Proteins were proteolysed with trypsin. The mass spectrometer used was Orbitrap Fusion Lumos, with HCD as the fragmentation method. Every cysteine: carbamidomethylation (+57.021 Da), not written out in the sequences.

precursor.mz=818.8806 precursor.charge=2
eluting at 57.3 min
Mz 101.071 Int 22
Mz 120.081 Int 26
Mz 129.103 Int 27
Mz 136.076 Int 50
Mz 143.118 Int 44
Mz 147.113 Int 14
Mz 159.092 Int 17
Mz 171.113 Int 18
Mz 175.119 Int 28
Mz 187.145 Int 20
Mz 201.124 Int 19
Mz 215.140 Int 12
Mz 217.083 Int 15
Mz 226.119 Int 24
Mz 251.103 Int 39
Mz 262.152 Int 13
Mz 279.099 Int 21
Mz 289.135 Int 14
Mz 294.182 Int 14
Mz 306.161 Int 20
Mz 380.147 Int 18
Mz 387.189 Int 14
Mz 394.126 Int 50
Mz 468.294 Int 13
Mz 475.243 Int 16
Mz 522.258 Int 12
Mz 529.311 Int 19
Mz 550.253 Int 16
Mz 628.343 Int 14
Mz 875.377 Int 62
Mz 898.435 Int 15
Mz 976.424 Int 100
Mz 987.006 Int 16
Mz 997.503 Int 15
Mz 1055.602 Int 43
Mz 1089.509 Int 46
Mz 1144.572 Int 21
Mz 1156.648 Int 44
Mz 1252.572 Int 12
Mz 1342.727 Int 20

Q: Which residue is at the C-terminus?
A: Residue: lysine (K).

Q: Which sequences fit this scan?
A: DYDVFVDKTMEFK, probability 99%

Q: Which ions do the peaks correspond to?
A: {"imm. F": 120.081, "y1-H2O": 129.103, "imm. Y": 136.076, "y1": 147.113, "a2": 251.103, "b2": 279.099, "y2": 294.182, "b3": 394.126, "y7": 898.435, "y8": 997.503, "y9": 1144.572}
Another precursor seems to contribute: GITDYLTGNNDNWR, 2+, precursor 819.88. Ions: b2 171.113, y1 175.119, b4 387.189, y3 475.243, b5 550.253, y7 875.377, y8 976.424, y9 1089.509, y10 1252.572